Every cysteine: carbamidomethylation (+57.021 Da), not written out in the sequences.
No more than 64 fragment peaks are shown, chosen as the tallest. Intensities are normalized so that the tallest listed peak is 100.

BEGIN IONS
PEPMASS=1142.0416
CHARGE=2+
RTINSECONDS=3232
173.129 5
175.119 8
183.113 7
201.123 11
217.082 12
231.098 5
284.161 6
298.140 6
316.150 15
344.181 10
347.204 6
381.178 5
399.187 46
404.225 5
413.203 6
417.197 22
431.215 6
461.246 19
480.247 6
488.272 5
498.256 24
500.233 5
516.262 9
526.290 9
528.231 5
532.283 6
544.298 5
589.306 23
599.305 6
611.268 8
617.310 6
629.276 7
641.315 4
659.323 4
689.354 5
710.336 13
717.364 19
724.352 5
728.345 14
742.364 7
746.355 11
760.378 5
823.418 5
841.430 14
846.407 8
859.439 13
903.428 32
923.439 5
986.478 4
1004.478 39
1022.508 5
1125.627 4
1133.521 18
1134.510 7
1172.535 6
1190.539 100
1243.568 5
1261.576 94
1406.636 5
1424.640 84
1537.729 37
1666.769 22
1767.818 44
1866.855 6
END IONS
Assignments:
| m/z | ion |
|---|---|
| 175.12 | y(1) +R |
| 347.20 | y(3) +TA |
| 404.23 | y(4) +G |
| 461.25 | y(5) +G |
| 532.28 | y(6) +A |
| 589.31 | y(7) +G |
| 717.36 | y(8) +Q |
| 846.41 | y(9) +E |
| 903.43 | y(10) +G |
| 1004.48 | y(11) +T |
| 1133.52 | y(12) +E |
| 1190.54 | y(13) +G |
| 1261.58 | y(14) +A |
| 1424.64 | y(15) +Y |
| 1537.73 | y(16) +L |
| 1666.77 | y(17) +E |
| 1767.82 | y(18) +T |
| 217.08 | b(2) +TD |
| 316.15 | b(3) +V |
| 417.20 | b(4) +T |
| 516.26 | b(5) +V |
| 617.31 | b(6) +T |
| 746.36 | b(7) +E |
| 859.44 | b(8) +L |
| 1022.51 | b(9) +Y |
| 1172.54 | y(13)-H2O |
| 1243.57 | y(14)-H2O |
| 1406.64 | y(15)-H2O |
| 298.14 | b(3)-H2O |
| 399.19 | b(4)-H2O |
| 498.26 | b(5)-H2O |
| 599.31 | b(6)-H2O |
| 728.35 | b(7)-H2O |
| 841.43 | b(8)-H2O |
| 488.27 | a(5) |
| 173.13 | int(VT-CO) |
| 183.11 | int(VT-H2O) |
| 201.12 | int(VT) |
| 231.10 | int(TE) |
| 344.18 | int(TEL) |
| 431.22 | int(TVTE) |
Rank 1: TDVTVTELYAGETGEQGAGGTAR
Est. probability: 99%
Modifications: none; Calculated monoisotopic mass: 2282.0662 Da; Explained intensity: 86%; Backbone bonds with an ion: 20 of 22; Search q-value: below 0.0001; Observed mass: 2282.069 Da

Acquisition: The material is from Myxococcus xanthus DK 1622. Experimental condition: strain: DK1622 derivative. Enzyme used for proteolysis: trypsin. MS used: Q Exactive.